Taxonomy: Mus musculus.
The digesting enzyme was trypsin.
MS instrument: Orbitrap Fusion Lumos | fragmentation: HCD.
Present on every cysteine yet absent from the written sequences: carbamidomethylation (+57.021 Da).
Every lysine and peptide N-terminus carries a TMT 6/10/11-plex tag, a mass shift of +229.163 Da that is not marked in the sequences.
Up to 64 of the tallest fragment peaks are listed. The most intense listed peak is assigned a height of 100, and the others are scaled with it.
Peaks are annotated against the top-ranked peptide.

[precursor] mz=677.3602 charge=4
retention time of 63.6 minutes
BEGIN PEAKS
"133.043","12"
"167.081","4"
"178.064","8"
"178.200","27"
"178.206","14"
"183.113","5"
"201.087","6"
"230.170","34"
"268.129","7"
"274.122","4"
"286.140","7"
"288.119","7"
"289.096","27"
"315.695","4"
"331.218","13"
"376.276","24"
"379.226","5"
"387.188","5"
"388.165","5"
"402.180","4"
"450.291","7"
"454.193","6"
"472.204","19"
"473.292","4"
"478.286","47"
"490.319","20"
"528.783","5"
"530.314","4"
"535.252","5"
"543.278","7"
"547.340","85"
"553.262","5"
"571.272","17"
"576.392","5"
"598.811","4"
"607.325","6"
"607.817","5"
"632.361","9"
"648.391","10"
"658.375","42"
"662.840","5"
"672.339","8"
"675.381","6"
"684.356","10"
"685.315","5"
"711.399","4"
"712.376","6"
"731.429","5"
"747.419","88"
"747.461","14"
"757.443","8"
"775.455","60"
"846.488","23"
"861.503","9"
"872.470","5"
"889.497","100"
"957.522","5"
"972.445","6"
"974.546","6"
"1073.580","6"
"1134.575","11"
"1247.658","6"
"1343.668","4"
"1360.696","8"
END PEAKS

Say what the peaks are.
133.043 imm C(cam) | 201.087 int AE | 230.170 intact tag | 268.129 int PST-H2O | 274.122 int IC | 286.140 int PST | 288.119 int TGE | 289.096 int CQ | 331.218 b1 | 376.276 y1 | 387.188 int TGEV | 388.165 int CQV | 402.180 int ICQ | 450.291 a2 | 472.204 int PSTGE | 473.292 y2-NH3 | 478.286 b2 | 490.319 y2 | 530.314 y3-NH3 | 547.340 y3 | 571.272 int PSTGEV | 658.375 b4-H2O | 747.419 y5 | 747.461 a5 | 757.443 b5-H2O | 775.455 b5 | 846.488 y6 | 861.503 a6 | 872.470 b6-NH3 | 889.497 b6 | 957.522 y7-NH3 | 974.546 y7 | 1073.580 b8 | 1134.575 y8 | 1247.658 y9 | 1343.668 b11-NH3 | 1360.696 b11

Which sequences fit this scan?
TFPTVNPSTGEVICQVAEGNK (0.99)

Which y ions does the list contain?
y1, y2, y3, y5, y6, y7, y8 and y9.

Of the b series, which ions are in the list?
b1, b2, b5, b6, b8 and b11.

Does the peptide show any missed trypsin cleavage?
Count: 0.

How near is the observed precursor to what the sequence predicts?
The mass error is +0.6 ppm, as the calculated m/z is 677.3598.